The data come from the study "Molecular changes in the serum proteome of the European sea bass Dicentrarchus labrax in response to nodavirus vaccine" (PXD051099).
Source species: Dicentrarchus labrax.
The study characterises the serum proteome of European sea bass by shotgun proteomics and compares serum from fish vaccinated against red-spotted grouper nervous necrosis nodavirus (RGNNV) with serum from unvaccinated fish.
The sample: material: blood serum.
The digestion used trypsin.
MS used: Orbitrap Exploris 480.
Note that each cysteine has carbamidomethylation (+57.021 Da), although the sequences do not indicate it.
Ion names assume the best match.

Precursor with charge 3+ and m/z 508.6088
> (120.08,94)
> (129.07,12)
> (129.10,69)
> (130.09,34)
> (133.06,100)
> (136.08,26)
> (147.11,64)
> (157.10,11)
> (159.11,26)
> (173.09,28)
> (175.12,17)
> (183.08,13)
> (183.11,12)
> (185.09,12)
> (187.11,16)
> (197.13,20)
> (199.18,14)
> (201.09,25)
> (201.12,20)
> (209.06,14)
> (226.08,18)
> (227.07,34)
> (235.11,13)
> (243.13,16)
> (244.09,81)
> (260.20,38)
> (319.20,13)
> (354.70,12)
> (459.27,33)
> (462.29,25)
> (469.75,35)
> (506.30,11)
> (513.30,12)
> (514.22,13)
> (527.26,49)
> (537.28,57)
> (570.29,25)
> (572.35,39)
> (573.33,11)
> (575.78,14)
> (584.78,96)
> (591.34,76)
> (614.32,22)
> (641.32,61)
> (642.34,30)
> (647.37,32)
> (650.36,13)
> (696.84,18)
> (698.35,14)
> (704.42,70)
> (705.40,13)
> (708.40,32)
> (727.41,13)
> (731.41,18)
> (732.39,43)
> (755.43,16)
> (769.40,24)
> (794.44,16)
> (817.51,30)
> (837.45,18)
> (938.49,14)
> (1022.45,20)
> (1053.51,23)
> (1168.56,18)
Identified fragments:
147.11,y1 +K
260.20,y2 +L
570.29,y4 +YM(ox)
698.35,y5 +Q
769.40,y6 +A
513.30,b5
642.34,b6 +E
755.43,b7 +L
129.10,y1-18
130.09,y1-17
506.30,y4-64
183.11,b2-17
136.08,Imm-Y
ID: AKAELELAQYM(ox)LK (0.99)
Mods: oxidation on M11; Elemental formula: C68H114N16O21S; Theoretical neutral mass: 1522.8065 Da; Precursor mass error: -1.3 ppm; Share of listed intensity explained: 20%; Cleavages seen: 7 of 12; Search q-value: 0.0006; Measured neutral mass: 1522.805 Da; Order taken from the database: A1-L5, Y10-M11
Probably co-isolated: GNTKVNIFNTLTAK [z=3] - y3 319.20, b6 614.32, y6 647.37, b7 727.41, y7 794.44